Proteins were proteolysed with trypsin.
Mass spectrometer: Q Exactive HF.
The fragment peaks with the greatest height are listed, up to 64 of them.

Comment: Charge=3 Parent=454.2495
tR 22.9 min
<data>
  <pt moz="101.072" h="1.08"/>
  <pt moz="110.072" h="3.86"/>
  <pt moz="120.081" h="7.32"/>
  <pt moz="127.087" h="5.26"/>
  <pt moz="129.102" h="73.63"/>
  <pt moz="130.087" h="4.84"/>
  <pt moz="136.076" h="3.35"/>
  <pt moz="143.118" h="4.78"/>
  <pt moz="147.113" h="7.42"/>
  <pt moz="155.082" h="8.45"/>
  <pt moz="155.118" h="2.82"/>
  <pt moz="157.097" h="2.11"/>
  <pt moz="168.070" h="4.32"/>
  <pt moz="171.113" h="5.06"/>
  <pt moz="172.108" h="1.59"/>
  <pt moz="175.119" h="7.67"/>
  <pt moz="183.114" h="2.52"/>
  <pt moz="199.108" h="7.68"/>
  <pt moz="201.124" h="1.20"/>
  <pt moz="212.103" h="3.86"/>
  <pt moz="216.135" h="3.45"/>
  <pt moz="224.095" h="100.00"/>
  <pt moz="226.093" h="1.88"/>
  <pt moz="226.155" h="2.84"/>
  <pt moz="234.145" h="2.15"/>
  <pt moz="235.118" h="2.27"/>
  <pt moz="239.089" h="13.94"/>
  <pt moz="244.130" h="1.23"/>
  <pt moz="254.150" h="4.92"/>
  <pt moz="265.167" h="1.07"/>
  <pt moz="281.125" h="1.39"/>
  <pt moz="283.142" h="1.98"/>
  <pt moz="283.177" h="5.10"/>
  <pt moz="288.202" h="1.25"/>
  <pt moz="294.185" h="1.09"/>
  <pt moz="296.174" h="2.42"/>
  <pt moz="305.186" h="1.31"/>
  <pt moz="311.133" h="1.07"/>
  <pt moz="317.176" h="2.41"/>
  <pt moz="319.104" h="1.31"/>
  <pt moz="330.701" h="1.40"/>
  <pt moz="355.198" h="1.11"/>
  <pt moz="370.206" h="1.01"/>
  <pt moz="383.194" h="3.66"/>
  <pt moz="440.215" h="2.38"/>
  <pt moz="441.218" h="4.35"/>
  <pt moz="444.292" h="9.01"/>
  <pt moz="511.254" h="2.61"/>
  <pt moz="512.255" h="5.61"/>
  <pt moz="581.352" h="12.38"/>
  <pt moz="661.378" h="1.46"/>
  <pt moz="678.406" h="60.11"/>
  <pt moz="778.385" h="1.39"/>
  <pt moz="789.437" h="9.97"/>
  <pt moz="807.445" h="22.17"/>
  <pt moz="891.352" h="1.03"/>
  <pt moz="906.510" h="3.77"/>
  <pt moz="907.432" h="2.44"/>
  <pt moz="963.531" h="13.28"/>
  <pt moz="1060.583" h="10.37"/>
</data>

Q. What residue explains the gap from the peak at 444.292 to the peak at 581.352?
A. A gap of 137.060 fits histidine (H), residue mass 137.059.

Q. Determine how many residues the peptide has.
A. Number of residues: 13.

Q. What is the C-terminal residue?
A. Residue: arginine (R).

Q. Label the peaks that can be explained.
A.
m/z 175.12: y1
m/z 288.20: y2
m/z 444.29: y4
m/z 581.35: y5
m/z 678.41: y6
m/z 807.45: y7
m/z 906.51: y8
m/z 963.53: y9
m/z 1060.58: y10
m/z 157.10: b1
m/z 244.13: b2
m/z 661.38: y6-NH3
m/z 789.44: y7-H2O
m/z 283.14: b3-H2O
m/z 129.10: a1
m/z 216.14: a2
m/z 127.09: int GP-CO
m/z 155.08: int GP
m/z 212.10: int GPG
m/z 235.12: int PH
m/z 254.15: int PGV
m/z 383.19: int PGVE
m/z 110.07: immonium H

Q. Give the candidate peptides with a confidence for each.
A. [+57.0215]-VSGPGVEPHGVLR - 0.85 / other - 0.15